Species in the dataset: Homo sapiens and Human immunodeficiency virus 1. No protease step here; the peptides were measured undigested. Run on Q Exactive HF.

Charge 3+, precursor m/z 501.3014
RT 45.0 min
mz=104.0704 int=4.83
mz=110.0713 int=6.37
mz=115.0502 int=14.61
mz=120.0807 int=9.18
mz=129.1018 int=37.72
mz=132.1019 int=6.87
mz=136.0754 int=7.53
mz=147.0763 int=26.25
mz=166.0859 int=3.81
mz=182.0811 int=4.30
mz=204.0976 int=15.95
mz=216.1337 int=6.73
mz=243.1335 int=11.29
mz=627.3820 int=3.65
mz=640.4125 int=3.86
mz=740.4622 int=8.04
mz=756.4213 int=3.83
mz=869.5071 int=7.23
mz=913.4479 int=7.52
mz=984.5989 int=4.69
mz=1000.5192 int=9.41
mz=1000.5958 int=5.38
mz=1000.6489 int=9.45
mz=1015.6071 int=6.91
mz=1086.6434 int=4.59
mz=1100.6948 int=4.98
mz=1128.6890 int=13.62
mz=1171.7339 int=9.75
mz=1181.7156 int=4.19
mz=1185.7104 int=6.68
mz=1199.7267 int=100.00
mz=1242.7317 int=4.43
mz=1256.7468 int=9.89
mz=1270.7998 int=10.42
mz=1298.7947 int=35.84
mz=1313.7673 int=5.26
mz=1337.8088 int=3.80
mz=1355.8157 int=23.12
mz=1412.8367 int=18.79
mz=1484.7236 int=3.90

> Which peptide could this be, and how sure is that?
{"SKKLTGRLMLAVGGA": 0.99}

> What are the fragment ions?
- int(GG), 115.0502
- y(2)+, 147.0763
- y(3)+, 204.0976
- b(2)+, 216.1337
- b(9)+, 1015.6071
- a(10)+, 1100.6948
- b(10)+, 1128.6890
- a(11)+, 1171.7339
- b(11)-H2O+, 1181.7156
- b(11)+, 1199.7267
- a(12)+, 1270.7998
- b(12)+, 1298.7947
- b(13)-H2O+, 1337.8088
- b(13)+, 1355.8157
- b(14)+, 1412.8367